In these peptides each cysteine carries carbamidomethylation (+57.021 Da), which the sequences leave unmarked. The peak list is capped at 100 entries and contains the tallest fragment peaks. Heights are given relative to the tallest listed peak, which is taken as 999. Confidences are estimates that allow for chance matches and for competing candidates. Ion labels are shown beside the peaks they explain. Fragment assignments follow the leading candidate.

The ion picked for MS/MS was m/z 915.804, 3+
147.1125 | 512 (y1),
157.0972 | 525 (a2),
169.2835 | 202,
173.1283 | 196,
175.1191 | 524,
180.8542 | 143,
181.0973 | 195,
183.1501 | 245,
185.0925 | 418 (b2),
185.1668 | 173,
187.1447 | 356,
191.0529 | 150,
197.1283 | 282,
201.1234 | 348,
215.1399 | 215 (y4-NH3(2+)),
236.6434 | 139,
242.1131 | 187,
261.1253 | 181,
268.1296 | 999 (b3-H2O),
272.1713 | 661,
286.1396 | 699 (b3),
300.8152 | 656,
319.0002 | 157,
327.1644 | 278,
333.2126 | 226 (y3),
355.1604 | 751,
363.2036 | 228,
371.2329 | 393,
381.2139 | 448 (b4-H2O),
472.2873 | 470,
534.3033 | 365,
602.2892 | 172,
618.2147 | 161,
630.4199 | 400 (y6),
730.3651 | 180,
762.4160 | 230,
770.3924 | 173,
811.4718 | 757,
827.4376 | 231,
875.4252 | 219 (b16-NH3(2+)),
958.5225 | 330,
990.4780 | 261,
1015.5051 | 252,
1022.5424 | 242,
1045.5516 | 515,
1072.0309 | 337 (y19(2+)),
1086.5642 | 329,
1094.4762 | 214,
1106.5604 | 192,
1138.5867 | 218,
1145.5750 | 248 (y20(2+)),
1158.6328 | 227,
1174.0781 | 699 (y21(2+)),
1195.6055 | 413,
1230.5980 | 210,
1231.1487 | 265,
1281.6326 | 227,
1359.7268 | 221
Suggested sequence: SPTIGFNNLDEAHVDRYADALLSVK
Match confidence: 90%
Formula: C121H189N33O40 | Calculated monoisotopic mass: 2744.3770 Da | Backbone bonds with an ion: 8 of 24 | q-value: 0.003 | Precursor neutral mass: 2744.390 Da

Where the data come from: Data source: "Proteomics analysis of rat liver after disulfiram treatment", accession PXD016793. Sample: Rattus norvegicus. Experimental condition: strain: Sprague-Dawley; material: liver; treatment: disulfiram; dose: 100 mg/kg body weight; medium: standard diet; time: 12 weeks. Digestion: trypsin. Acquisition: HCD on Q Exactive.